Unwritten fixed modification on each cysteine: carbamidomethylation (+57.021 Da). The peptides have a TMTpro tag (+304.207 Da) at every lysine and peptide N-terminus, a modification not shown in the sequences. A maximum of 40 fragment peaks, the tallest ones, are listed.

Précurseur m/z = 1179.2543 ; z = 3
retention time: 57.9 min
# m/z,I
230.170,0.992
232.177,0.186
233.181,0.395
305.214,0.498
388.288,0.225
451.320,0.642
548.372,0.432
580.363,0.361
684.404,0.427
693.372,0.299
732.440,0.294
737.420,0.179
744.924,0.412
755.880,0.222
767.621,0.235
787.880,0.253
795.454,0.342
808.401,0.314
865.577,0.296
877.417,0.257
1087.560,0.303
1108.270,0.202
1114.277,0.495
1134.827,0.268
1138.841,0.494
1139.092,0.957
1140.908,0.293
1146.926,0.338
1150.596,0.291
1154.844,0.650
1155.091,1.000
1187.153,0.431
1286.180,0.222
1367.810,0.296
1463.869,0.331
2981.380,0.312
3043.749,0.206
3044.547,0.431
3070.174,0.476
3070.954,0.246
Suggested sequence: ATTDNSPS[+79.9663]S[+79.9663]KAEDGPAKEEPK - very low, 25% / ATTDNS[+79.9663]PS[+79.9663]SKAEDGPAKEEPK - very low, 20% / ATTDNS[+79.9663]PSS[+79.9663]KAEDGPAKEEPK - very low, 15% / other - low, 40%
Localization is not certain.
Fragment annotation, taking the likeliest candidate:
305.214  intact tag
451.320  y_1
548.372  y_2
693.372  b_4
732.440  y_8²⁺
877.417  b_6-NH3
1463.869  y_8

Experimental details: Sample origin: Mus musculus. Recorded for this sample: material: whole brain; time: postnatal day 21; extract: phosphopeptide immunoaffinity enrichment. Protease for the digest: trypsin. Run on Orbitrap Fusion, fragmented with HCD.